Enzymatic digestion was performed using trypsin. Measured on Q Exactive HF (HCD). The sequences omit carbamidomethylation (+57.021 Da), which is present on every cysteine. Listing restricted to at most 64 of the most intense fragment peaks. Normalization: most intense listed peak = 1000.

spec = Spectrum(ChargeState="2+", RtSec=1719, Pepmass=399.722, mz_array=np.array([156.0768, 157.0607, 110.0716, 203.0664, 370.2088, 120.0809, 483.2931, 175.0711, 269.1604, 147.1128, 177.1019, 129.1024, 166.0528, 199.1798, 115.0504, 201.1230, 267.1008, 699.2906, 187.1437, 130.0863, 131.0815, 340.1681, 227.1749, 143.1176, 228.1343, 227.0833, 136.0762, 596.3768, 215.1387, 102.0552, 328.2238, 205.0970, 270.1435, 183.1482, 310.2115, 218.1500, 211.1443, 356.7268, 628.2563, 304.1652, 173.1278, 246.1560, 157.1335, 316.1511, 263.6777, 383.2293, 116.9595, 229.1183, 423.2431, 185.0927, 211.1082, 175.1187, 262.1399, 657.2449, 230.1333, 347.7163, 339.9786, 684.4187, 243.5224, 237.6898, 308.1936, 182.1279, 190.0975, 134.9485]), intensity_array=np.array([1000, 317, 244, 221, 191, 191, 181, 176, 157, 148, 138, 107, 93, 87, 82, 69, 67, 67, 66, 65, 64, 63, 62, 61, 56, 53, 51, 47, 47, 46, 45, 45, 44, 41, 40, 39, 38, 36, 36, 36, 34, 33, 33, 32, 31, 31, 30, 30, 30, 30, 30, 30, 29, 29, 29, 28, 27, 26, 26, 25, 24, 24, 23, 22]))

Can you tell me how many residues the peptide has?
Residue count: 7.

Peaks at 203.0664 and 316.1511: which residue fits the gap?
The interval measures 113.0847 and matches leucine or isoleucine (L/I), residue mass 113.0841.

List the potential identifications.
SDIITLH
How sure: highly likely

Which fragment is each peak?
156.0768 = y1, 110.0716 = imm(H), 203.0664 = b2, 370.2088 = y3, 483.2931 = y4, 175.0711 = a2, 269.1604 = y2, 199.1798 = int II-CO, 201.1230 = int DI-CO, 187.1437 = int IT-CO, 227.1749 = int II, 596.3768 = y5, 215.1387 = int IT, 328.2238 = int IIT, 310.2115 = int IIT-H2O, 316.1511 = b3, 229.1183 = int DI

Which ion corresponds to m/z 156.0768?
The ion y1 gives the peak at m/z 156.0768; it corresponds to the last residue (H), charge 1+.

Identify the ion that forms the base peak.
What appears at m/z 156.0768 is y1, namely the last residue (H), charge 1+.

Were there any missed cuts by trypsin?
No missed cleavages.